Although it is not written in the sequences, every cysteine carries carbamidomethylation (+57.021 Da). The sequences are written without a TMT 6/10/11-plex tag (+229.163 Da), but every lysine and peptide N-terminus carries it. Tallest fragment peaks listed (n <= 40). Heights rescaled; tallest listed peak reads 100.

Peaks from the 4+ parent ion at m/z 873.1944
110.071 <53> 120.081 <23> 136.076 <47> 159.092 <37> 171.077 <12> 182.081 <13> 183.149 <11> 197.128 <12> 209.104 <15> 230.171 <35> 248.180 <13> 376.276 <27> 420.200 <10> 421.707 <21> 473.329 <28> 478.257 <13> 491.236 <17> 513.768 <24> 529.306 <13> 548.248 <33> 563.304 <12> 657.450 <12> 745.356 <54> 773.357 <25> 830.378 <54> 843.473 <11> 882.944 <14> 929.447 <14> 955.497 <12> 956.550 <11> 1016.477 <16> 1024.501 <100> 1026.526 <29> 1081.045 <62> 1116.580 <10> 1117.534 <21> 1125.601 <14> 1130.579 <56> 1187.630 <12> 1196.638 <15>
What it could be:
1. AGEEEPLAVAWSTHGPADLVLTSVGPQHAGTY, probability 99%
Elemental formula: C153[13C]4H238N39[15N]O50; Precursor error: +2.0 ppm; Bond coverage: 16 of 31; Organism: Bos taurus; Stretches of unproven order: A1-E5, P6-L7, W11-G15, P16-D18, P26-Q27, H28-T31
Marked peaks:
mz,ion
110.071,Imm-H
136.076,Imm-Y
159.092,Imm-W
182.081,y1
209.104,internal HA
230.171,whole tag
420.200,internal GPQH
491.236,internal PQHAG
548.248,y5
745.356,b5
773.357,y7
830.378,y8
882.944,b15++
929.447,y9
955.497,b7
1016.477,y10
1024.501,b18++
1026.526,b8
1081.045,b19++
1117.534,y11
1125.601,b9
1130.579,b20++
1196.638,b10

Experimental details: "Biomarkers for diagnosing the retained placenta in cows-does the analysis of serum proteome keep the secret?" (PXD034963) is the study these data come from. organism=Bos taurus. Digestion: trypsin. Acquisition instrument: Q Exactive.